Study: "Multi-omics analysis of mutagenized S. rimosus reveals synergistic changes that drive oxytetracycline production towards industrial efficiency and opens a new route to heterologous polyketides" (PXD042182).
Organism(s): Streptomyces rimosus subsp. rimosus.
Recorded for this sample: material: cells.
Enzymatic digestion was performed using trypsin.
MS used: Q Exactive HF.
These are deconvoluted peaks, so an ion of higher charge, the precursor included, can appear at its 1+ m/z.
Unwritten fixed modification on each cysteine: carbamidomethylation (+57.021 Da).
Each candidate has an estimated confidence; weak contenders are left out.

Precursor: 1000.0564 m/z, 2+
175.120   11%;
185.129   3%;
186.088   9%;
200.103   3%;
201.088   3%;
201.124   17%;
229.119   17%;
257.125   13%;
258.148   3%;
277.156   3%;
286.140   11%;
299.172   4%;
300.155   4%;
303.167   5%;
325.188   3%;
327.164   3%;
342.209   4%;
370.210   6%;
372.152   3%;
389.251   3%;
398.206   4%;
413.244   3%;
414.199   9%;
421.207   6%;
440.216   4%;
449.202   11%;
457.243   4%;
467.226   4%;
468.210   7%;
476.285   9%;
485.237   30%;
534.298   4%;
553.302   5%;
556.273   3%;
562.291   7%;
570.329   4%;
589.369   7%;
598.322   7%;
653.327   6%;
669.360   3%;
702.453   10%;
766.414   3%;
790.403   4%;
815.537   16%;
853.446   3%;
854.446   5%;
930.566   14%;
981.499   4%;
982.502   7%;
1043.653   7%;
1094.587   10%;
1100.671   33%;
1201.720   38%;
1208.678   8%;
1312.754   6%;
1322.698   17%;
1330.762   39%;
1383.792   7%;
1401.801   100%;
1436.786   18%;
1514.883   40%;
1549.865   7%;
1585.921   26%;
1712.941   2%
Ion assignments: [(175.120, "y1"), (389.251, "y3"), (476.285, "y4"), (589.369, "y5"), (702.453, "y6"), (815.537, "y7"), (930.566, "y8"), (1043.653, "y9"), (1100.671, "y10"), (1201.720, "y11"), (1330.762, "y12"), (1401.801, "y13"), (1514.883, "y14"), (1585.921, "y15"), (229.119, "b2"), (286.140, "b3"), (414.199, "b4"), (485.237, "b5"), (598.322, "b6"), (669.360, "b7"), (1312.754, "y12-H2O"), (1383.792, "y13-H2O"), (467.226, "b5-H2O"), (468.210, "b5-NH3"), (201.124, "a2"), (258.148, "a3"), (457.243, "a5"), (570.329, "a6"), (185.129, "internal-AI"), (186.088, "internal-GQ"), (200.103, "internal-QA"), (201.088, "internal-AE"), (257.125, "internal-GQA"), (299.172, "internal-IGQ"), (370.210, "internal-IGQA")]
Best hit: DIGQAIAETGIDILLSTLR, almost certain
Molecular formula: C87H151N23O30
Calculated monoisotopic mass: 1998.0997 Da
Matched intensity: 76%
Cleavages seen: 16 of 18
Source protein: Cholestanetriol 26-monooxygenase (vdh1, A0ABY3YRP2)
Location: 376-394
Organism: Streptomyces rimosus